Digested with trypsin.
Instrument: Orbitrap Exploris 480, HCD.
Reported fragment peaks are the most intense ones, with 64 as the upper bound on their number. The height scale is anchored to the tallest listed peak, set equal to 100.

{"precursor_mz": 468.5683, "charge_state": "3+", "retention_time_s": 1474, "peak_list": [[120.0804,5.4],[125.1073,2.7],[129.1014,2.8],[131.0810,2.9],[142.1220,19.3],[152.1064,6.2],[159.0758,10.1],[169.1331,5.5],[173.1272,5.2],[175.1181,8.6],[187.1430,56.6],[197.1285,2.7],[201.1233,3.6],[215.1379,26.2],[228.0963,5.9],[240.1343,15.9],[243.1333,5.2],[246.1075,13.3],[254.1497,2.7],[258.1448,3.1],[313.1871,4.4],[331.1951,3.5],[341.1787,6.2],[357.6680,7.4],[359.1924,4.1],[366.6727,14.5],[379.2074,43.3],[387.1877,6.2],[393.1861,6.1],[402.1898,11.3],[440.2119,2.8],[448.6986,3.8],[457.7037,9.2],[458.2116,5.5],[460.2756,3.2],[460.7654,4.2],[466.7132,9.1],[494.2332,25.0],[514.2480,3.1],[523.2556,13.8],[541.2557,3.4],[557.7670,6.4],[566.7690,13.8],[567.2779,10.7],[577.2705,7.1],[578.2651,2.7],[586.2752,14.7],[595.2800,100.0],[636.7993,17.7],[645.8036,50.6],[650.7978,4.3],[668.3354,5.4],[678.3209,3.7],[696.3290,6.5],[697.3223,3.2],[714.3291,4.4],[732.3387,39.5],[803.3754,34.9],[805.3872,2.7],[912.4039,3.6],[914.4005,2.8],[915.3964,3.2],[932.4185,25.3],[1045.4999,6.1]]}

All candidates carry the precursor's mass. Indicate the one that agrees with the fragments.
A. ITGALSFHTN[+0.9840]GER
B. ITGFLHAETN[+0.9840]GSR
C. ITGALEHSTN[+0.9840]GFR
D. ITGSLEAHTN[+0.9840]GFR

Answer: D (ITGSLEAHTN[+0.9840]GFR). Matched b and y fragment ions: 7 for A, 5 for B, 7 for C and 16 for D.

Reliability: very high, 99%
Identified fragments:
120.08	Imm-F
131.08	int TG-CO
159.08	int TG
173.13	int SL-CO
175.12	y1
187.14	a2
197.13	b2-H2O
201.12	int SL
215.14	b2
228.10	int TGS-H2O
240.13	int GSL-H2O
243.13	int LE
246.11	int TGS
254.15	b3-H2O
258.14	int GSL
331.20	a4
341.18	b4-H2O
357.67	y6-H2O++
359.19	b4
366.67	y6++
379.21	y3
387.19	int GSLE
393.19	y7-H2O++
402.19	y7++
457.70	y8-H2O++
466.71	y8++
494.23	y4
514.25	y9-H2O++
523.26	y9++
557.77	y10-H2O++
566.77	y10++
577.27	y5-H2O
586.28	y11-H2O++
595.28	y5
636.80	y12-H2O++
645.80	y12++
714.33	y6-H2O
732.34	y6
803.38	y7
914.40	y8-H2O
915.40	y8-NH3
932.42	y8
1045.50	y9